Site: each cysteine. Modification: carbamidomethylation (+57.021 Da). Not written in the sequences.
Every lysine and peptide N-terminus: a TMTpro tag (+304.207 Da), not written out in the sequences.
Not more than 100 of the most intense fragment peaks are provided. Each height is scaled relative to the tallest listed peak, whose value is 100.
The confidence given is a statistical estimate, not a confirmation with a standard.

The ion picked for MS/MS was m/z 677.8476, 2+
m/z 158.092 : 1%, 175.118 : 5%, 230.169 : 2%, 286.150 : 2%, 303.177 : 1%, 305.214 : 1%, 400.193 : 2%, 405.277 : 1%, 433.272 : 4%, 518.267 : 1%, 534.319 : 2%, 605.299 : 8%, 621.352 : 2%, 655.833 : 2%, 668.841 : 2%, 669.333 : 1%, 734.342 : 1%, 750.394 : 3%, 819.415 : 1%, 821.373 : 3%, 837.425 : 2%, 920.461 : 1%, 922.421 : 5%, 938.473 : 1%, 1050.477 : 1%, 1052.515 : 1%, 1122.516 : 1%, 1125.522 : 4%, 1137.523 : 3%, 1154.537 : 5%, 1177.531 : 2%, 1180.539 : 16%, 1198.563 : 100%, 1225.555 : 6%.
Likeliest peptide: QTSESTNQR
Estimated confidence: 99%
Modifications: only the fixed ones
Error: -0.2 ppm
Explained intensity: 27%
Cleavages seen: 8 of 8
Source protein: Transmembrane emp24 domain-containing protein 9 (Tmed9, Q99KF1)
Marked peaks: 158.092 (y1-NH3), 175.118 (y1), 286.150 (y2-NH3), 303.177 (y2), 305.214 (cleaved tag), 400.193 (y3-NH3), 405.277 (a1), 433.272 (b1), 518.267 (y4), 534.319 (b2), 605.299 (y5), 621.352 (b3), 668.841 (prec-H2O^2), 669.333 (prec-NH3^2), 734.342 (y6), 750.394 (b4), 819.415 (b5-H2O), 821.373 (y7), 837.425 (b5), 920.461 (b6-H2O), 922.421 (y8), 938.473 (b6), 1052.515 (b7)

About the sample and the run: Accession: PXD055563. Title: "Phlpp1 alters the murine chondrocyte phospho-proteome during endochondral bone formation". In terms of species, the sample is from Mus musculus. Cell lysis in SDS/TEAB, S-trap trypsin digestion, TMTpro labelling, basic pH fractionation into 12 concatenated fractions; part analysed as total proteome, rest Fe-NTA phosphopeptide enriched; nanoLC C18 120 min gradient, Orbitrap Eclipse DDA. Recorded for this sample: material: chondrocytes; extract: total protein (unenriched); fraction: 03. Digestion: trypsin.